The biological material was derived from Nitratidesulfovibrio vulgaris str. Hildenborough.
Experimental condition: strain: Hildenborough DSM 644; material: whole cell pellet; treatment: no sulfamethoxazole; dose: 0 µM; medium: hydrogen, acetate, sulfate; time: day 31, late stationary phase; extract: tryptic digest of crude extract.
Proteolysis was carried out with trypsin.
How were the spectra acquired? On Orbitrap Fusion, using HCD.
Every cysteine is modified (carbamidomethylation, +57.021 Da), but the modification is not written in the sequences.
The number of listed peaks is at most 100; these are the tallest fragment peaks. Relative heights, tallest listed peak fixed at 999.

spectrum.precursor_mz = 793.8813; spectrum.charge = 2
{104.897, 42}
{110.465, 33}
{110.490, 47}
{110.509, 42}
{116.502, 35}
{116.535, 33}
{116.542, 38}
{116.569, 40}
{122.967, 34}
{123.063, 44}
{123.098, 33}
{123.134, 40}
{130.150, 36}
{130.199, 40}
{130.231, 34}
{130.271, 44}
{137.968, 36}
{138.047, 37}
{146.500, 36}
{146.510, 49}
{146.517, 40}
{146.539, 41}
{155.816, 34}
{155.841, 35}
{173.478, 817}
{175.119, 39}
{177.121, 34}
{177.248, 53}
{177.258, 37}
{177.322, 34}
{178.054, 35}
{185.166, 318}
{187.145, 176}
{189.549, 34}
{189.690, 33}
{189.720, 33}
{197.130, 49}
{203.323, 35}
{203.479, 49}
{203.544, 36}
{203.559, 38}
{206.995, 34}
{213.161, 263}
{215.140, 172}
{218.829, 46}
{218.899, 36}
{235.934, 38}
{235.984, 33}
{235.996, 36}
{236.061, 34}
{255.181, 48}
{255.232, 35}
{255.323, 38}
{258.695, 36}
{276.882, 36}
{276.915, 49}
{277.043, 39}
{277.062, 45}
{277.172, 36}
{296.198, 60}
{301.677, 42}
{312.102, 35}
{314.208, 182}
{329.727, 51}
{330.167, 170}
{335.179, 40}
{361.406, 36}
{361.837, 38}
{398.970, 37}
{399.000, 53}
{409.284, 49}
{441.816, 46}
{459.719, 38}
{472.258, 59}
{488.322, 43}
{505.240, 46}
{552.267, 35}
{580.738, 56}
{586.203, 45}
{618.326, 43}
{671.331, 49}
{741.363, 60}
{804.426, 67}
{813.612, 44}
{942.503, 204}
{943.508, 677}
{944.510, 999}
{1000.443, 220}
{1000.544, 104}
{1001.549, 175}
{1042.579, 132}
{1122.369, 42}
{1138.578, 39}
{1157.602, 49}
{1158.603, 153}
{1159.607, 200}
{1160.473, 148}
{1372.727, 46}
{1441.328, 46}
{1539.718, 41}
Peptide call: VITLCSGDMGFSATK
Probability: 90%
PTMs: only the fixed ones
Mass error: +0.0 ppm
Backbone bonds with an ion: 5 of 14
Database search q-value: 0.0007
Precursor neutral mass: 1585.748 Da
Order not fixed by the main ion series: V1-I2, S6-D8, M9-K15
Ion assignments: a2 185.166, b2 213.161, b3-H2O 296.198, b3 314.208, b4-H2O 409.284, y11 2+ 580.738, y7 741.363, y10 1000.443, y11 1160.473